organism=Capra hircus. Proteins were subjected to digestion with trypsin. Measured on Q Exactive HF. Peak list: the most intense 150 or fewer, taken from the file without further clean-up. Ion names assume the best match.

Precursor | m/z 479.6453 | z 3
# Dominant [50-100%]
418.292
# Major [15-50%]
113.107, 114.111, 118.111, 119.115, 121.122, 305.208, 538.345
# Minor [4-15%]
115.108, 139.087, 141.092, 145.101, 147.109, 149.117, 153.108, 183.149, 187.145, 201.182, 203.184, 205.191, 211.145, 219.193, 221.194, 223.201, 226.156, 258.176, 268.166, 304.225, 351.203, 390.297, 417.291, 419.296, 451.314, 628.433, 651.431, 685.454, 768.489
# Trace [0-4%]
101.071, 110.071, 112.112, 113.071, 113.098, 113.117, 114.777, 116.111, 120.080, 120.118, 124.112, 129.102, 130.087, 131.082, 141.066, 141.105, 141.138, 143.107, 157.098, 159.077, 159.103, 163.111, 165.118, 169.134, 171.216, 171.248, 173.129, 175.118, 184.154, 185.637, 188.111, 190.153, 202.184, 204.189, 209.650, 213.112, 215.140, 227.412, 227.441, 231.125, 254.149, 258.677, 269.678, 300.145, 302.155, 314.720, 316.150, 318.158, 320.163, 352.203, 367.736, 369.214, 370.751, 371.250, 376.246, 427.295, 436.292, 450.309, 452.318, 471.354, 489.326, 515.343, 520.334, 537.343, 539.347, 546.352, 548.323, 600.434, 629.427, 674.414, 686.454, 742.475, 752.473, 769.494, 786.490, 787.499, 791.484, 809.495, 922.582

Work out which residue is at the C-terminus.
Lysine, symbol K.

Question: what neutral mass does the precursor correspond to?
Using (m/z − 1.00728) × 3, the mass is 1435.914 Da.

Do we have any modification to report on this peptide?
Yes, this peptide has an iTRAQ 8-plex tag on the N-terminus and an iTRAQ 8-plex tag on K8.

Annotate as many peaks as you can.
- y1 +K[iTRAQ8plex], 451.314
- y2 +S, 538.345
- y2++, 269.678
- y3 +L, 651.431
- y4 +T, 752.473
- y5 +G, 809.495
- y6 +L, 922.582
- b1 +[iTRAQ8plex]-L, 418.292
- b2 +P, 515.343
- b3 +L, 628.433
- b4 +G, 685.454
- b5 +T, 786.490
- y2-H2O, 520.334
- y4-H2O++, 367.736
- y5-H2O, 791.484
- b5-H2O, 768.489
- a1, 390.297
- a3, 600.434
- tag ion, 305.208
- tag reporter, 113.107
- tag reporter, 113.117
- tag reporter, 114.111
- tag reporter, 115.108
- tag reporter, 116.111
- tag reporter, 118.111
- tag reporter, 119.115
- tag reporter, 120.118
- tag reporter, 121.122
- b1 M+1, 419.296
- y1 M+1, 452.318
- y2 M+1, 539.347
- b4 M+1, 686.454
- b5-H2O M+1, 769.494
- b5 M+1, 787.499

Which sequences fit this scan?
[iTRAQ8plex]-LPLGTLSK[iTRAQ8plex]
Estimated probability: 99%